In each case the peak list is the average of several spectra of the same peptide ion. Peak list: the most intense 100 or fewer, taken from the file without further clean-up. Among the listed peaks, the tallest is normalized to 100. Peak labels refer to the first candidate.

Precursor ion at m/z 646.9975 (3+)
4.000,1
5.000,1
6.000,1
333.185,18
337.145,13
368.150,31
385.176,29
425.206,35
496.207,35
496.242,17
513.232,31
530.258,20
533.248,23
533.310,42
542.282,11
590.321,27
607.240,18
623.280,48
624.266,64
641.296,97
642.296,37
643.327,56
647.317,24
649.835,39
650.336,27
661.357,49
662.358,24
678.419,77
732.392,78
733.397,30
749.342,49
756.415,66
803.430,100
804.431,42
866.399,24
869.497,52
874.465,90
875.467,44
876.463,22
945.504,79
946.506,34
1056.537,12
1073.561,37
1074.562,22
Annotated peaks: 333.185 = y2 +WK | 590.321 = y5 +TGV | 661.357 = y6 +A | 732.392 = y7 +A | 803.430 = y8 +A | 874.465 = y9 +A | 945.504 = y10 +A | 1073.561 = y11 +Q | 649.835 = y13^2 +PQ | 385.176 = b3 +QQQ | 513.232 = b4 +Q | 641.296 = b5 +Q | 866.399 = b7 +PQ | 1056.537 = y11-17 | 368.150 = b3-17 | 496.207 = b4-17 | 623.280 = b5-18 | 624.266 = b5-17 | 425.206 = internal PQQA | 496.242 = internal PQQAA | 642.296 = b5+i | 650.336 = y13^2+i | 662.358 = y6+i | 733.397 = y7+i | 804.431 = y8+i | 875.467 = y9+i | 876.463 = y9+2i | 946.506 = y10+i | 1074.562 = y11+i
Call: QQQQQPQQAAAAATGVWK
Match probability: 0.99
PTMs: none; Bonds covered: 11 of 17; Order not fixed by the main ion series: P6-Q7, T14-V16, W17-K18

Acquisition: Sampled organism(s): Zea mays. The fragmentation method was CID.